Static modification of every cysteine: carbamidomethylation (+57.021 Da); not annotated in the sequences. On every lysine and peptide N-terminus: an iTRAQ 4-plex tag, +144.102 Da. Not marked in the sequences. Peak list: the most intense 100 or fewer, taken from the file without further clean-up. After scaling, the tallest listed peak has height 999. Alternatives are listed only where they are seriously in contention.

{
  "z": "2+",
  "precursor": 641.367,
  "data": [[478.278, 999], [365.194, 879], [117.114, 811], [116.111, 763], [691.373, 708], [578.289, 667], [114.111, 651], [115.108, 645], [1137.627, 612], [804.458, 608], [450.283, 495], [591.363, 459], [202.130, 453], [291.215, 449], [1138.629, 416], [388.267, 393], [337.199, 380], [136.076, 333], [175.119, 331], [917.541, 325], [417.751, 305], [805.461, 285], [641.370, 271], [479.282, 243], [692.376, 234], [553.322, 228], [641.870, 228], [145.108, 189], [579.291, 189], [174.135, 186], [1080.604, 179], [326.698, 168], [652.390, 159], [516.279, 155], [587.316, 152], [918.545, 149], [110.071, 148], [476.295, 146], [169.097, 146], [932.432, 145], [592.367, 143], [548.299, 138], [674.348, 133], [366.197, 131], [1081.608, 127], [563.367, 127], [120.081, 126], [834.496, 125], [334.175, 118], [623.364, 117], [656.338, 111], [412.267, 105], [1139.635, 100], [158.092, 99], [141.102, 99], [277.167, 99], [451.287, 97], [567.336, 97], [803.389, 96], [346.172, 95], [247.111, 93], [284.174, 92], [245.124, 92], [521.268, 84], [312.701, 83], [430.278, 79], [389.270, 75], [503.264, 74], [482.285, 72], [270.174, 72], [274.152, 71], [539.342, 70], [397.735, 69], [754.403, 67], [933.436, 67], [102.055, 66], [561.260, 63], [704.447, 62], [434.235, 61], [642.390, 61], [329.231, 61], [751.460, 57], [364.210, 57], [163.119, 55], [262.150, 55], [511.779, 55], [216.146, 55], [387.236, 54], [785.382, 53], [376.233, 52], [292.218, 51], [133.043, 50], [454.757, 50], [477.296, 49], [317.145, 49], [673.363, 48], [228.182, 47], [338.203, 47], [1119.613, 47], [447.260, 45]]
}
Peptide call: GYLLIGSATSR
Assignment confidence: 99%
Modified residues: only the fixed ones | Chemical formula: C54[13C]3H96N15[15N]O17 | Monoisotopic mass: 1280.7210 Da | Bonds covered: 9 of 10 | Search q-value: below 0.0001 | Species: Mus musculus
Identified fragments: 175.119 is y1; 262.150 is y2; 434.235 is y4; 521.268 is y5; 578.289 is y6; 691.373 is y7; 804.458 is y8; 917.541 is y9; 1080.604 is y10; 202.130 is b1; 365.194 is b2; 478.278 is b3; 591.363 is b4; 704.447 is b5; 158.092 is y1-NH3; 245.124 is y2-NH3; 346.172 is y3-NH3; 561.260 is y6-NH3; 673.363 is y7-H2O; 674.348 is y7-NH3; 174.135 is a1; 337.199 is a2; 450.283 is a3; 563.367 is a4; 641.370 is precursor++; 317.145 is internal GSAT; 136.076 is Y immonium; 145.108 is cleaved tag; 114.111 is reporter ion; 115.108 is reporter ion; 116.111 is reporter ion; 117.114 is reporter ion; 338.203 is a2 13C; 366.197 is b2 13C; 451.287 is a3 13C; 479.282 is b3 13C; 579.291 is y6 13C; 592.367 is b4 13C; 641.870 is precursor++ 13C; 692.376 is y7 13C; 805.461 is y8 13C; 918.545 is y9 13C; 1081.608 is y10 13C

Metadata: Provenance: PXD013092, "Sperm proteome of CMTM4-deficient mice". Sample origin: Mus musculus. The sample: material: sperm; itraq mix: Cmtm4 knockout and wild type. Digestion of the proteins employed trypsin. Mass spectrometer: Q Exactive.